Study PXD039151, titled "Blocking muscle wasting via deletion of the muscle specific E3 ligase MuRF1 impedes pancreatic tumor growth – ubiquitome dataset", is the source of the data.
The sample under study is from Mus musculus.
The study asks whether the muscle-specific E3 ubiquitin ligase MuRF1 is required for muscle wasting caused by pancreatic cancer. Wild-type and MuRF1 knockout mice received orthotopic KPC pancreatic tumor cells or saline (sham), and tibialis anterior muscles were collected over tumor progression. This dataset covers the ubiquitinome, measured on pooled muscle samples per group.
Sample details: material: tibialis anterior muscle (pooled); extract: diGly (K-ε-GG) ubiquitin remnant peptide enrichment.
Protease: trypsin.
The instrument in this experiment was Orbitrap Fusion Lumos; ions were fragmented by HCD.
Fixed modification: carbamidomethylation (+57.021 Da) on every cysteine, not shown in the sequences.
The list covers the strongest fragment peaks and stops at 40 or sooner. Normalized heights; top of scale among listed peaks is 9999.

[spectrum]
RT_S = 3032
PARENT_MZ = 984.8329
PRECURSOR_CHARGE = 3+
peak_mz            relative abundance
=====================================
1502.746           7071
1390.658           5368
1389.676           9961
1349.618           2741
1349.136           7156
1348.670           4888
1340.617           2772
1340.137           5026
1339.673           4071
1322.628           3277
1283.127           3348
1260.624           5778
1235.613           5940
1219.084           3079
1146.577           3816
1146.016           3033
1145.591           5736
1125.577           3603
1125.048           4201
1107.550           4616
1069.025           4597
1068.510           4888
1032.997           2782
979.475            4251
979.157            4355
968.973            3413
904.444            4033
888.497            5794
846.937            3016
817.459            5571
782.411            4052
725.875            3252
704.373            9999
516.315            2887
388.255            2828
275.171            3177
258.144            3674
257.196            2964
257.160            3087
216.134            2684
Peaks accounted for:
mz,ion
216.134,internal-SK
257.160,y2-H2O
257.196,b2
258.144,y2-NH3
275.171,y2
388.255,y3
516.315,y4
704.373,y6
725.875,b12 2+
782.411,b13 2+
817.459,y7
846.937,b14 2+
888.497,y8
904.444,b15 2+
968.973,b16 2+
979.157,parent-NH3 3+
1032.997,b17 2+
1068.510,b18 2+
1107.550,b9
1125.048,b19 2+
1145.591,y10
1219.084,b21 2+
1235.613,b10
1260.624,y11
1283.127,b22 2+
1322.628,b11
1339.673,b23 2+
1340.137,y23-NH3 2+
1348.670,y23 2+
1389.676,y12
1502.746,y13
Putative peptide: KKEFEMSNLQSKIEDEQALGMQLQK 99%
Formula: C126H210N34O43S2 | Precursor error: +1.2 ppm | Matched intensity: 79% | Bond coverage: 15 of 24